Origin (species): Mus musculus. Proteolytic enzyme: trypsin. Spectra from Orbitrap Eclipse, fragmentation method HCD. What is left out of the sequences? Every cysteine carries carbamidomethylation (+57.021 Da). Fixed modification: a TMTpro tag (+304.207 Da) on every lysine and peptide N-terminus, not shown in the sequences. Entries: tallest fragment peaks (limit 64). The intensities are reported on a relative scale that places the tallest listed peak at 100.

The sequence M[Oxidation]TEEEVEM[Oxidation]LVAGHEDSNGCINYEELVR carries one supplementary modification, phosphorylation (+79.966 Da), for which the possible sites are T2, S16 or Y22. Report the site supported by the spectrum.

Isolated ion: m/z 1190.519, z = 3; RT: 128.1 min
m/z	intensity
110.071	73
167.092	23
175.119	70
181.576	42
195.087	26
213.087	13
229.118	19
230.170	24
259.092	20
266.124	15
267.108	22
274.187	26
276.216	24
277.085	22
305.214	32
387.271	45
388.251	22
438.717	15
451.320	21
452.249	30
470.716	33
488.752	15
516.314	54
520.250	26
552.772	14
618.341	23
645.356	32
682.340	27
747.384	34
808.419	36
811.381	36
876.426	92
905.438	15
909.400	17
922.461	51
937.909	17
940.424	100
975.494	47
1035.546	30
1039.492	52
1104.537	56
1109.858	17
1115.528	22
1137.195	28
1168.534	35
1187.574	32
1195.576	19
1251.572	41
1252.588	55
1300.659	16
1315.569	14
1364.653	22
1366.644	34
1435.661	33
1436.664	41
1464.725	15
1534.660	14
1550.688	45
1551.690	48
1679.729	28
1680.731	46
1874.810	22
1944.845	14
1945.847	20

So it is S16: M[Oxidation]TEEEVEM[Oxidation]LVAGHEDS[Phospho]NGCINYEELVR. Looking at y6 at 808.419, y7 at 922.461 and y10 at 1252.588, the match is with S16, not with Y22. The signal assigned to b4 at 811.381, b5 at 940.424 and b6 at 1039.492 is compatible with S16 and not with T2.

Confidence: confident
Peaks accounted for: 110.07 [Imm-H], 167.09 [GH-CO internal], 175.12 [y1], 195.09 [GH internal], 229.12 [EV internal], 259.09 [EE internal], 266.12 [AGH internal], 267.11 [HE internal], 274.19 [y2], 277.09 [EM[Oxidation] internal], 305.21 [intact tag], 387.27 [y3], 452.25 [b1], 516.31 [y4], 618.34 [b3-CH4SO], 645.36 [y5], 682.34 [b3], 747.38 [b4-CH4SO], 808.42 [y6], 811.38 [b4], 876.43 [b5-CH4SO], 905.44 [y7-NH3], 922.46 [y7], 940.42 [b5], 975.49 [b6-CH4SO], 1035.55 [y8], 1039.49 [b6], 1104.54 [b7-CH4SO], 1168.53 [b7], 1195.58 [y9], 1251.57 [b8-CH4SO], 1252.59 [y10], 1315.57 [b8], 1364.65 [b9-CH4SO], 1366.64 [y11], 1435.66 [y12-H3PO4], 1436.66 [y12-H3PO4 M+1], 1550.69 [y13-H3PO4], 1551.69 [y13-H3PO4 M+1], 1679.73 [y14-H3PO4], 1680.73 [y14-H3PO4 M+1], 1944.85 [y17-H3PO4], 1945.85 [y17-H3PO4 M+1]